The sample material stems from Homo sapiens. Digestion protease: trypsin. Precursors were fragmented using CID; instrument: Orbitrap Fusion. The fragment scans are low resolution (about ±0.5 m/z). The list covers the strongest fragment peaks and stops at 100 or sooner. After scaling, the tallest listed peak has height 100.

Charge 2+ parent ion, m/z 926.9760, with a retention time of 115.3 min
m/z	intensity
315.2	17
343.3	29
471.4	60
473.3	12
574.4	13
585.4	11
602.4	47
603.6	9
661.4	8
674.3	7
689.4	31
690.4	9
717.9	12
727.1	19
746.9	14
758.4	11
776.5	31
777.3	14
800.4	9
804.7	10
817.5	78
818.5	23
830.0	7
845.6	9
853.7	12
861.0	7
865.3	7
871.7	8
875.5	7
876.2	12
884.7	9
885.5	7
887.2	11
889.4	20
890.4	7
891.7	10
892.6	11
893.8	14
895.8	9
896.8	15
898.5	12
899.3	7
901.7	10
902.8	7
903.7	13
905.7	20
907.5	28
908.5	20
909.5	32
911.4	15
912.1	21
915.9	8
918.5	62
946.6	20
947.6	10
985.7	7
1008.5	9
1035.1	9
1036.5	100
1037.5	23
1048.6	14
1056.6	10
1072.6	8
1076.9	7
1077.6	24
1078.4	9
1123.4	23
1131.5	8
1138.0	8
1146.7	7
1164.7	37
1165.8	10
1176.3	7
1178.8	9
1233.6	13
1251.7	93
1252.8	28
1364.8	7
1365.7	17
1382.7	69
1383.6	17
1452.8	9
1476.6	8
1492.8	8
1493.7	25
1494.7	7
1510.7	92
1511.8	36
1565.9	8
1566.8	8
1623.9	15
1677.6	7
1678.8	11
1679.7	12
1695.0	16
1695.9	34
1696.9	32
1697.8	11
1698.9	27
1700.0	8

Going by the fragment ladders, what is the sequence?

The precursor m/z of 926.9760 at charge 2+ translates to a neutral mass of 1851.937 Da.

Reading from the C-terminal end, the y series starts at water plus a proton (19.018):
y? 817.5: +798.5 = a gap of unknown composition
y? 946.6: +129.1 = E
y? 1077.6: +131.0 = M
y? 1164.7: +87.1 = S
y? 1251.7: +87.0 = S
y? 1382.7: +131.0 = M
y? 1510.7: +128.0 = Q
MH+ minus the last y ion: 342.2 = L/I with the terminal +229.16

Take a proton (1.007) as the start and read the b series from the N-terminus:
b1 343.3: +342.3 = L/I with the terminal +229.16
b2 471.4: +128.1 = Q
b4 689.4: +218.0 = a gap (could be A + F, or A + M(+15.99), or M + S, in either order)
b5 776.5: +87.1 = S
b6 907.5: +131.0 = M
b7 1036.5: +129.0 = E
b8 1123.4: +86.9 = S
b10 1365.7: +242.3 = a gap (could be E + L/I, or N + Q, in either order)
b11 1452.8: +87.1 = S
b12 1565.9: +113.1 = L/I
b13 1678.8: +112.9 = L/I
From the last b ion up to MH+ less water: 156.1 = R

That gives [+229.1629]-LQMSSMES{242.3}SLLR; these steps do not settle the rest. Any L could be I.

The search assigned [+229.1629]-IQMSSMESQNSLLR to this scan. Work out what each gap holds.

242.3: QN, 242.102 by calculation
The whole peptide comes to 1851.939 Da, against 1851.937 measured.

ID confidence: near certain
Peak assignments:
| m/z | ion |
|---|---|
| 1036.5 | b7 |
| 1251.7 | y11 |
| 1510.7 | y13 |
| 817.5 | y7 |
| 1382.7 | y12 |
| 471.4 | b2 |
| 602.4 | y5 or b3 |
| 1164.7 | y10 |
| 1511.8 | y13 M+1 |
| 689.4 | b4 |
| 776.5 | b5 |
| 343.3 | b1 |
| 907.5 | b6 |
| 1252.8 | y11 M+1 |
| 1493.7 | y13-NH3 |
| 1077.6 | y9 |
| 1037.5 | b7 M+1 |
| 818.5 | y7 M+1 |
| 1123.4 | b8 |
| 946.6 | y8 |
| 908.5 | b6 M+1 |
| 315.2 | a1 |
| 1365.7 | b10 |
| 1383.6 | y12 M+1 |
| 1233.6 | b9-H2O or y11-H2O |
| 574.4 | a3 |
| 1679.7 | b13 M+1 |
| 758.4 | b5-H2O |
| 1678.8 | b13 |
| 585.4 | b3-NH3 or y5-NH3 |
| 947.6 | y8 M+1 |
| 1165.8 | y10 M+1 |
| 1008.5 | a7 |
| 1078.4 | y9 M+1 |
| 690.4 | b4 M+1 |
| 1452.8 | b11 |
| 661.4 | a4 |
| 1565.9 | b12 |
| 1492.8 | y13-H2O |
| 1566.8 | b12 M+1 |
| 1494.7 | y13-NH3 M+1 |
| 1364.8 | y12-H2O |
| 1146.7 | y10-H2O |